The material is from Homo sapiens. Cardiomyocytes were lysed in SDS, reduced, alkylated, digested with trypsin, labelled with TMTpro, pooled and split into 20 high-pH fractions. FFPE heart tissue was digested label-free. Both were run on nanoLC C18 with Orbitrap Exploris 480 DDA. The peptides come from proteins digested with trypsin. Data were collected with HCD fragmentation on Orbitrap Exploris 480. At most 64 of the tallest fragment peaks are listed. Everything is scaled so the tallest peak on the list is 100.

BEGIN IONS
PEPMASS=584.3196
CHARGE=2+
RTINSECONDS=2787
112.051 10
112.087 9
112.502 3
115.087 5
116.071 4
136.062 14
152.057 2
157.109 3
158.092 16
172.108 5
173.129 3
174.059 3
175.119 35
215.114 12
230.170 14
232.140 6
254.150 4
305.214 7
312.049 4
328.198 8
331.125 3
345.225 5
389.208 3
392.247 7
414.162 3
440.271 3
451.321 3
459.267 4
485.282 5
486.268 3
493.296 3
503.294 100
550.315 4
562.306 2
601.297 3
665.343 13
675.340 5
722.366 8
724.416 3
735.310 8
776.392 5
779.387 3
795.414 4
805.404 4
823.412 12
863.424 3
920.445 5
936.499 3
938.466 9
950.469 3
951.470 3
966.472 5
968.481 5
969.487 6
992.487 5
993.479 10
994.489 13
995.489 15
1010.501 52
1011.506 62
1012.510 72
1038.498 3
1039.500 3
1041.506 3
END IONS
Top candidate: [TMTpro]-STGDGTLGR (prob. 99%)
Matched intensity: 43%; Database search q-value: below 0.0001; Protein match: Leucine-rich repeat flightless-interacting protein 1 (LRRFIP1, Q32MZ4); Protein positions: 290-298; Taxon: Homo sapiens; Neutral mass: 1166.625 Da; Order taken from the database: none
Interpreted peaks:
503.294  y5
175.119  y1
158.092  y1-NH3
665.343  b4
823.412  b6
215.114  y2-NH3
112.087  immonium R-NH3
722.366  b5
328.198  y3-NH3
392.247  b1
305.214  whole tag
232.140  y2
345.225  y3
485.282  y5-H2O
776.392  y8
675.340  y7
795.414  a6
550.315  b3
805.404  b6-H2O
601.297  y6-NH3
331.125  int TGDG
486.268  y5-NH3
493.296  b2
936.499  b7
157.109  y1-H2O